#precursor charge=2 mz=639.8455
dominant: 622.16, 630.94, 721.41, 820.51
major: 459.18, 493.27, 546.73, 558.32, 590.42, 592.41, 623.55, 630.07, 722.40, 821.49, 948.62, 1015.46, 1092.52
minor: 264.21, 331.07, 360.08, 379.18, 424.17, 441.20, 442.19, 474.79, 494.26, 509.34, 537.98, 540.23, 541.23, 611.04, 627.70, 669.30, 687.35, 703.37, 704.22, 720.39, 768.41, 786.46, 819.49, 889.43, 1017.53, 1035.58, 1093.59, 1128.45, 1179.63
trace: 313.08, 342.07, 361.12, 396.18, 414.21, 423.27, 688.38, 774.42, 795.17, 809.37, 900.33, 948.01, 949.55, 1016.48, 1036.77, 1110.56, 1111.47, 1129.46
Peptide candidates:
- VSGSQVEVNDIK(+4) - 0.99
Modified residues: a SILAC label on K12 | Formula: C53H87[2H]4N15O21 | Theoretical neutral mass: 1277.6765 Da | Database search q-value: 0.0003 | Measured neutral mass: 1277.676 Da
Annotated peaks:
264.21  y2
313.08  b4-18
331.07  b4
379.18  y3
441.20  b5-18
459.18  b5
474.79  y8^2
493.27  y4
494.26  y4 13C
509.34  y9-18^2
537.98  y10-18^2
540.23  b6-18
546.73  y10^2
558.32  b6
590.42  y11^2
592.41  y5
630.94  precursor-18^2
669.30  b7-18
687.35  b7
688.38  b7 13C
703.37  y6-18
721.41  y6
722.40  y6 13C
768.41  b8-18
786.46  b8
820.51  y7
821.49  y7 13C
900.33  b9
948.62  y8
949.55  y8 13C
1015.46  b10
1016.48  b10 13C
1017.53  y9-18
1035.58  y9
1036.77  y9 13C
1092.52  y10
1093.59  y10 13C
1110.56  b11-18
1128.45  b11
1129.46  b11 13C
1179.63  y11

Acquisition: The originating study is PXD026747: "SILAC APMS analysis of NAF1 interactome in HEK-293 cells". In terms of species, the sample is from Homo sapiens. SILAC (light/medium/heavy) GFP-Trap IP, SDS-PAGE, ten gel slices, in-gel trypsin digestion, nanoLC on LTQ Orbitrap Elite, CID in ion trap. Experimental condition: strain: Flp-In T-REx 293; material: cells; time: 3 h induction. The protease here was trypsin. The mass spectrometer used for acquisition was LTQ Orbitrap Elite. MS2 resolution: low (0.5 m/z tolerance).